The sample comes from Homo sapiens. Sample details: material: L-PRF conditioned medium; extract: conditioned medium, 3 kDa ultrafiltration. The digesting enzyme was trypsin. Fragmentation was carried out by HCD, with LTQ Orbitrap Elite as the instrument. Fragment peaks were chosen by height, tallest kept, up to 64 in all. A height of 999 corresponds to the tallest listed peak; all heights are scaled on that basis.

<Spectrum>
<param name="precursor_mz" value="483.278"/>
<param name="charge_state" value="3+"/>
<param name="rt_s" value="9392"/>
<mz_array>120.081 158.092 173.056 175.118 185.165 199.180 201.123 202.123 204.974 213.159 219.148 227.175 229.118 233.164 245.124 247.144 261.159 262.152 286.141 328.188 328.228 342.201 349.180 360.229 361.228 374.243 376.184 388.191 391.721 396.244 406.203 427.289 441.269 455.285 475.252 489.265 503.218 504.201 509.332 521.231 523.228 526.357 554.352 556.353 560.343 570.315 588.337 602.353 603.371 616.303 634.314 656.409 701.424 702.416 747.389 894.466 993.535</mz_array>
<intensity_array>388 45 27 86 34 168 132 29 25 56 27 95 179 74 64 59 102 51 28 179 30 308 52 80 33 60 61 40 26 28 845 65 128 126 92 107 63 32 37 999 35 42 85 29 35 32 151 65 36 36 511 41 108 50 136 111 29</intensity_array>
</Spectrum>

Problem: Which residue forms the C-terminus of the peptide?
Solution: Arginine (R).

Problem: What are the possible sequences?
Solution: LLDLVFLLDGSSR
Probability: 99%

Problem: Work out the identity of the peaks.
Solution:
y5: 521.231
y4: 406.203
y6: 634.314
immonium F: 120.081
b3: 342.201
int. DLV: 328.188
int. LD: 229.118
a2: 199.180
int. LD-CO: 201.123
int. LDLV: 441.269
b4: 455.285
y8: 894.466
b6: 701.424
int. FL: 261.159
b2: 227.175
int. DLVF: 475.252
y1: 175.118
b5: 554.352
int. LVF: 360.229
int. FL-CO: 233.164
a4: 427.289
y2-NH3: 245.124
y5-H2O: 503.218
int. FLL: 374.243
int. VF: 247.144
int. LV: 213.159
y3: 349.180
y2: 262.152
y1-NH3: 158.092
a5: 526.357
y4-H2O: 388.191
y6-H2O: 616.303
int. LV-CO: 185.165
y5-NH3: 504.201
y9: 993.535
int. LDG: 286.141
int. VF-CO: 219.148
int. DG: 173.056

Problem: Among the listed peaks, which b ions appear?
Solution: b2, b3, b4, b5 and b6.

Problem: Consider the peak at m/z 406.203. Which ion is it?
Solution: Ion y4 is the peak at m/z 406.203: the last 4 residues (GSSR), charge 1+.

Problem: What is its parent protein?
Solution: von Willebrand factor (VWF, P04275), residues 1275 to 1287.